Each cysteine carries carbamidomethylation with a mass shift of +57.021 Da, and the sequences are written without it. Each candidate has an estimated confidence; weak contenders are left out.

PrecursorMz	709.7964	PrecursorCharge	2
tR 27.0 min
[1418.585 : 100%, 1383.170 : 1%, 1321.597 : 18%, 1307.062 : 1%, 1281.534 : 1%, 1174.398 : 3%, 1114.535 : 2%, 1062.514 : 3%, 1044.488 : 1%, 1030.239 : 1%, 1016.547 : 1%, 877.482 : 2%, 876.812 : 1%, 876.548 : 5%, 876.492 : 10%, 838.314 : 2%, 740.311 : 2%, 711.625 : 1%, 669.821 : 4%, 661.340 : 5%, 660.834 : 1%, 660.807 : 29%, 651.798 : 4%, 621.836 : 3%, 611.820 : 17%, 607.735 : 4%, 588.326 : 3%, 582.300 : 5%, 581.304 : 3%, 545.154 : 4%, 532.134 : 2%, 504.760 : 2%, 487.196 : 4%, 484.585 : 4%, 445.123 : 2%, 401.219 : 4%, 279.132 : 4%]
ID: HS[+79.9663]AS[+79.9663]PVVFTSAR - 0.90
Precursor error: -0.7 ppm
Bonds covered: 4 of 11
Organism: Homo sapiens
Matched peaks:
  581.304 y5
  876.492 y8
  1114.535 y10
  1281.534 y11
  1016.547 y10-H3PO4
  445.123 b4-H3PO4
  740.311 b7-H3PO4
  660.807 p-H3PO4²⁺
  1418.585 p

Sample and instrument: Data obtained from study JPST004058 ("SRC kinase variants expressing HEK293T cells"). Sample source (organism): Homo sapiens. Experimental condition: strain: HEK293T; material: cell lysate; extract: TiO2 phosphopeptide enrichment; genotype: GFP only (control). Proteolysis was carried out with trypsin.